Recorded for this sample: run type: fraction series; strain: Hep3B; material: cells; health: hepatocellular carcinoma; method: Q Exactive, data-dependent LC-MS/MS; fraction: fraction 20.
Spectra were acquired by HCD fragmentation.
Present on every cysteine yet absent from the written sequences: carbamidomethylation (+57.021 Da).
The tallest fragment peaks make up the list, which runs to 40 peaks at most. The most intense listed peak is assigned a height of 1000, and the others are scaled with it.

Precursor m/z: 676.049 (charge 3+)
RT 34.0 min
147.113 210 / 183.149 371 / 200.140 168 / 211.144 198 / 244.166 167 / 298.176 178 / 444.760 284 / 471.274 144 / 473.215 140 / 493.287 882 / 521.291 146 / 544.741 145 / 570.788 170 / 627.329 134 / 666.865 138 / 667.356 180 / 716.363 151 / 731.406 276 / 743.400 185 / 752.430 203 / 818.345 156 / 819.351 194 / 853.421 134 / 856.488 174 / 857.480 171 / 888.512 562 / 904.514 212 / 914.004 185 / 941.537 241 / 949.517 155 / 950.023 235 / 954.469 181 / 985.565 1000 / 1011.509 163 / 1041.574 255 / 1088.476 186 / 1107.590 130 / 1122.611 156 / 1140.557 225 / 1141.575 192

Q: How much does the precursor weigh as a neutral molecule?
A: The expression (m/z − 1.00728) × 3 evaluates to 2025.125 Da.

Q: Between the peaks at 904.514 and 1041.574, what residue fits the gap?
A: Measured gap 137.060 versus residue mass 137.059: a match to histidine (H).

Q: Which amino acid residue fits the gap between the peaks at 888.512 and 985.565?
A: Observed difference: 97.053. Matching residue: proline (P). Residue mass: 97.053.

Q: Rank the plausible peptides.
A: KADLILSYHPPIFRPMK
Conf.: very strong, 99%
Other contenders: none found

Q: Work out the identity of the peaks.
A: 147.113 = y1; 888.512 = y7; 444.760 = y7²⁺; 985.565 = y8; 493.287 = y8²⁺; 743.400 = y12²⁺; 856.488 = y14²⁺; 914.004 = y15²⁺; 949.517 = y16²⁺; 200.140 = b2; 904.514 = b8; 1041.574 = b9; 521.291 = b9²⁺; 183.149 = int(PI-CO); 211.144 = int(PI); 950.023 = y16²⁺ isotope

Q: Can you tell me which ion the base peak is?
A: The peak at m/z 985.565 is assigned to y8, which represents the last 8 residues (PPIFRPMK), charge 1+.

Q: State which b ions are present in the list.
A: b2, b8 and b9.